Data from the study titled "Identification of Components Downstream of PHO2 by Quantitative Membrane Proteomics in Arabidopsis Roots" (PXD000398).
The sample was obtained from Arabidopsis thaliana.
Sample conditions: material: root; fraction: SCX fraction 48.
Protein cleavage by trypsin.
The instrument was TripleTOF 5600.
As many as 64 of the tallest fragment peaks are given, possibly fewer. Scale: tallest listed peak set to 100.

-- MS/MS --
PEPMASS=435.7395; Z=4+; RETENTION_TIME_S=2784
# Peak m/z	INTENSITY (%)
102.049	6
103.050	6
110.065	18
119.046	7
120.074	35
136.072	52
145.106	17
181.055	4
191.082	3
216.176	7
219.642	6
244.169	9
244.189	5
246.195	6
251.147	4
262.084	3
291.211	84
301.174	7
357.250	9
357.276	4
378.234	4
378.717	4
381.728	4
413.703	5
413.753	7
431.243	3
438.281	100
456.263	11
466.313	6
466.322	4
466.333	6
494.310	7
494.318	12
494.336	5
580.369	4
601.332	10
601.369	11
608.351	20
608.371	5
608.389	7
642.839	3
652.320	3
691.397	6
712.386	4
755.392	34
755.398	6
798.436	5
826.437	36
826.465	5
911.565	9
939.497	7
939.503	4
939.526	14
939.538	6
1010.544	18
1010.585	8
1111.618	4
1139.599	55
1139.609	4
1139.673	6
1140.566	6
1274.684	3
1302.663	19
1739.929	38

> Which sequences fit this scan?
{"[iTRAQ4plex]-VLHNM[Oxidation]AIAEYFK[iTRAQ4plex]": "99%"}

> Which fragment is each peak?
291.211 y1, 438.281 y2, 219.642 y2²⁺, 301.174 y3²⁺, 494.318 b3, 608.371 b4, 755.398 b5, 826.437 b6, 939.526 b7, 1010.544 b8, 1139.599 b9, 1302.663 b10, 712.386 y4-H2O, 691.397 b5-CH4SO, 642.839 b10-H2O²⁺, 466.322 a3, 580.369 a4, 798.436 a6, 431.243 p-H2O⁴⁺, 1739.929 p, 251.147 internal LH, 262.084 internal NM[Oxidation]

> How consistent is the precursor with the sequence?
We calculate m/z 435.7403, so the error is -1.8 ppm.

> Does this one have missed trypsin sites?
There are none.

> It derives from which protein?
AT5g35440/MOK9_2 (NOT10, Q93ZI7), residues 64 to 75 (not unique: other genes encoding it, 3).

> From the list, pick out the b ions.
b3, b4, b5, b6, b7, b8, b9 and b10.